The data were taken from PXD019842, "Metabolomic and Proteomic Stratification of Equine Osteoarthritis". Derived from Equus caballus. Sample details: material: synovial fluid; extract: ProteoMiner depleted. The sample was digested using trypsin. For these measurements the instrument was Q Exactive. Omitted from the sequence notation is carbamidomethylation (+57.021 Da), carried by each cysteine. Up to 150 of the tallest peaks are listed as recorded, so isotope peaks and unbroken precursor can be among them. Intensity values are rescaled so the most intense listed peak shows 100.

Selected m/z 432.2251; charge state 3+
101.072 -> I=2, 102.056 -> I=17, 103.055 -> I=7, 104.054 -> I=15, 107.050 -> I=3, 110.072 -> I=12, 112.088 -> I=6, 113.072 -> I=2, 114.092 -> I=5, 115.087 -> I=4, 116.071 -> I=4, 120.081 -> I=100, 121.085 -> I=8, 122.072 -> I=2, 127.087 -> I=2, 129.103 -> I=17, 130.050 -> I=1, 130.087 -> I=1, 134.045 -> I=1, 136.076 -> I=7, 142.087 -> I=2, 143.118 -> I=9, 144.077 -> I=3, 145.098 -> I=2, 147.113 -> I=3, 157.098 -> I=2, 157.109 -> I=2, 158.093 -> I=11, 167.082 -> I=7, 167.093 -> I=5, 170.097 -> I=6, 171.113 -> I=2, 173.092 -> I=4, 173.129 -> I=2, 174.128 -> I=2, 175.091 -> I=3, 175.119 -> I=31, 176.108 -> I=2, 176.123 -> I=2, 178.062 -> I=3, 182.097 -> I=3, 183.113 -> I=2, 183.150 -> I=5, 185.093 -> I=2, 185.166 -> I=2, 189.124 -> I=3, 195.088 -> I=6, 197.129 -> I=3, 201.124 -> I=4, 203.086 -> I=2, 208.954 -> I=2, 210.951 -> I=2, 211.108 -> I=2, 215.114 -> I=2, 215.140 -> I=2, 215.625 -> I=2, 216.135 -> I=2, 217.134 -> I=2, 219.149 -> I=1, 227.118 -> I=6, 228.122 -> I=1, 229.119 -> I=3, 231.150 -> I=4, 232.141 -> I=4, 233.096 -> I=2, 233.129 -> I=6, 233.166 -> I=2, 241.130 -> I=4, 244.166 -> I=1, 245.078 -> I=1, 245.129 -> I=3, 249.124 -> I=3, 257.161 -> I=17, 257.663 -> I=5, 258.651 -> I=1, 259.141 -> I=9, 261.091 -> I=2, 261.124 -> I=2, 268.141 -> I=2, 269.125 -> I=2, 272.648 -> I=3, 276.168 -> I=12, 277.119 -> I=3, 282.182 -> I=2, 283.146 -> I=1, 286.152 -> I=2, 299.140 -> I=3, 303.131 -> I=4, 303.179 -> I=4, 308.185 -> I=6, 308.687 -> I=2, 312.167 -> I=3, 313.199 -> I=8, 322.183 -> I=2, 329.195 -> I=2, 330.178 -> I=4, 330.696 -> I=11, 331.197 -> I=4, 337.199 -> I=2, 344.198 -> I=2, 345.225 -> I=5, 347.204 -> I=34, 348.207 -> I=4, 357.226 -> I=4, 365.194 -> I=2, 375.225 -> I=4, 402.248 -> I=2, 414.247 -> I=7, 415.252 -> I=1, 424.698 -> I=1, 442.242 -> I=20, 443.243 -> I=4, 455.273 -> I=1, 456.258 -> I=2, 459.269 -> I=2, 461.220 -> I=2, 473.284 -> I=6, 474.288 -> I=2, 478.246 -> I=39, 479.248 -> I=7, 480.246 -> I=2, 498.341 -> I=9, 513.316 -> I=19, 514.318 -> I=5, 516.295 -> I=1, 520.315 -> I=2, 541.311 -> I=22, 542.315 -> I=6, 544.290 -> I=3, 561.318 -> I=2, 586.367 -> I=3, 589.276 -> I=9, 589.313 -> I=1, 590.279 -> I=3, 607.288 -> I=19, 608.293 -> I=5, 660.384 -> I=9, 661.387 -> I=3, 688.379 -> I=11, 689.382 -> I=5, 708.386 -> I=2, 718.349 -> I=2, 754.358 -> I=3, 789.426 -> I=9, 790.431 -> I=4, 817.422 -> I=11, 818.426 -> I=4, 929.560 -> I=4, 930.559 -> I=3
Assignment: GVREVFEMATR, 99%
Modified residues: none
Calculated monoisotopic mass: 1293.6500 Da
Mass error: +2.7 ppm
Explained intensity: 63%
Bond coverage: 9 of 10
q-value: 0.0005
Residues the ladder does not order: G1-V2
Assigned peaks: {"175.119": "y1", "276.168": "y2", "347.204": "y3", "478.246": "y4", "607.288": "y5", "754.358": "y6", "157.098": "b2", "313.199": "b3", "442.242": "b4", "541.311": "b5", "688.379": "b6", "817.422": "b7", "157.109": "y1-H2O", "158.093": "y1-NH3", "259.141": "y2-NH3", "329.195": "y3-H2O", "330.178": "y3-NH3", "461.220": "y4-NH3", "589.276": "y5-H2O", "129.103": "a2", "414.247": "a4", "513.316": "a5", "660.384": "a6", "789.426": "a7", "145.098": "int(AT-CO)", "173.092": "int(AT)", "175.091": "int(MA-CO)", "201.124": "int(EV-CO)", "203.086": "int(MA)", "211.108": "int(EV-H2O)", "229.119": "int(EV)", "233.096": "int(EM-CO)", "249.124": "int(FE-CO)", "261.091": "int(EM)", "268.141": "int(RE-H2O)", "277.119": "int(FE)", "286.152": "int(RE)", "102.056": "immonium E", "104.054": "immonium M", "112.088": "immonium R-NH3", "120.081": "immonium F", "121.085": "immonium F M+1", "176.123": "y1 M+1", "348.207": "y3 M+1", "415.252": "a4 M+1", "443.243": "b4 M+1", "479.248": "y4 M+1", "514.318": "a5 M+1", "542.315": "b5 M+1", "590.279": "y5-H2O M+1", "608.293": "y5 M+1", "661.387": "a6 M+1", "689.382": "b6 M+1", "790.431": "a7 M+1", "818.426": "b7 M+1"}